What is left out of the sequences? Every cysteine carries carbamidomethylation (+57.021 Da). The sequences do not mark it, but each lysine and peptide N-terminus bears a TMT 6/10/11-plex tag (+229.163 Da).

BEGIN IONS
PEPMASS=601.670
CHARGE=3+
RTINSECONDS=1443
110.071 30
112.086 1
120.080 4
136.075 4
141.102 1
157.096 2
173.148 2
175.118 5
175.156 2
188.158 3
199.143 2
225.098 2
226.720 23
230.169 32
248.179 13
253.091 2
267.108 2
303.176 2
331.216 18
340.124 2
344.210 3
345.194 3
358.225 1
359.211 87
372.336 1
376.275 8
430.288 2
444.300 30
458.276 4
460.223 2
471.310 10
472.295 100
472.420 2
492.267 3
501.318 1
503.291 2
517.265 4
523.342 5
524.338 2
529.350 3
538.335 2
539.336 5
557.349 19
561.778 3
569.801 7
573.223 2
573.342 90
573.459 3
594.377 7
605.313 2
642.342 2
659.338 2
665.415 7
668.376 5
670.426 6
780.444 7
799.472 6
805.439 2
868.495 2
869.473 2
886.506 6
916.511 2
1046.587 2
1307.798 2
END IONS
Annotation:
376.28,y1
523.34,y2
594.38,y3
665.42,y4
780.44,y5
345.19,b1
458.28,b2
557.35,b3
670.43,b4
799.47,b5
886.51,b6
569.80,b8++
605.31,b9++
539.34,b3-H2O
868.50,b6-H2O
503.29,b7-H2O++
430.29,a2
529.35,a3
340.12,SHD internal
110.07,imm(H)
120.08,imm(F)
230.17,whole tag
524.34,y2 isotope
Peptide call: DLVIESHDAAFK
Estimated probability: 99%
PTMs: only the fixed ones | Calculated mass: 1801.9980 Da | Bond coverage: 11 of 11 | Measured neutral mass: 1801.988 Da | Residues the ladder does not order: none

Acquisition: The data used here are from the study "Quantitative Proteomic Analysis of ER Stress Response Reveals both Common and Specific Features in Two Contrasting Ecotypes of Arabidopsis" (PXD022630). Organism: Arabidopsis thaliana. Conditions of this sample: material: whole seedlings. Protease for the digest: trypsin. The instrument was Q Exactive, and the fragmentation method was HCD.